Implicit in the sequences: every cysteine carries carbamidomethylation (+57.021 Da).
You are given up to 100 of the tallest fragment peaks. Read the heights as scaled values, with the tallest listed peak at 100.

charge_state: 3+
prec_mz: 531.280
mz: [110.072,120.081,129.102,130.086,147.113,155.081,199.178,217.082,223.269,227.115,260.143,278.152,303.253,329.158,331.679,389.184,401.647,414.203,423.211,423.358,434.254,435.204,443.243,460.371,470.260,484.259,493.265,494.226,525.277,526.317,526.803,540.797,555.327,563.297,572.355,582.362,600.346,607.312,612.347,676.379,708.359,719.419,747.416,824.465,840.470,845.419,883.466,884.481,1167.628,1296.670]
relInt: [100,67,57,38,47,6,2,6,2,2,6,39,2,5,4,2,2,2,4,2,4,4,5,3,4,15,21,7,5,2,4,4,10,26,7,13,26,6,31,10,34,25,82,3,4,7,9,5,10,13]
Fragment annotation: 110.072 [H immonium], 747.416 [b7], 120.081 [F immonium], 129.102 [y1-H2O], 147.113 [y1], 278.152 [y2], 130.086 [y1-NH3], 708.359 [y6], 600.346 [b6], 719.419 [a7], 493.265 [b9^2], 484.259 [b9-H2O^2], 1296.670 [b12-H2O], 1167.628 [b11-H2O], 494.226 [y4], 572.355 [a6], 845.419 [y7], 260.143 [y2-H2O], 217.082 [int SE], 607.312 [y5], 525.277 [precursor-H2O^3], 884.481 [b8], 540.797 [b10-H2O^2], 423.211 [y7^2], 389.184 [y3-H2O], 227.115 [b2-NH3], 414.203 [y7-H2O^2]
ID: SRVVSAFHTISEMK 99%
Elemental formula: C69H114N20O21S
Intensity explained: 80%
Bond coverage: 7 of 13
From protein: Putative NADPH-dependent F420 reductase (NVIE_027500, A0A060HVF9)
Protein positions: 160-173
Species: Nitrososphaera viennensis
Observed mass: 1590.818 Da

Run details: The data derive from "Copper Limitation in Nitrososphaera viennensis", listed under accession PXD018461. The sample originates from Nitrososphaera viennensis EN76. Recorded for this sample: strain: EN76; material: cells; treatment: copper limitation (TETA chelator); time: 13 days; extract: TRIzol protein extract. The proteins had been digested by trypsin. MS used: Q Exactive Plus. Multiply charged fragments may be listed at their singly charged m/z, since the data were charge-deconvoluted.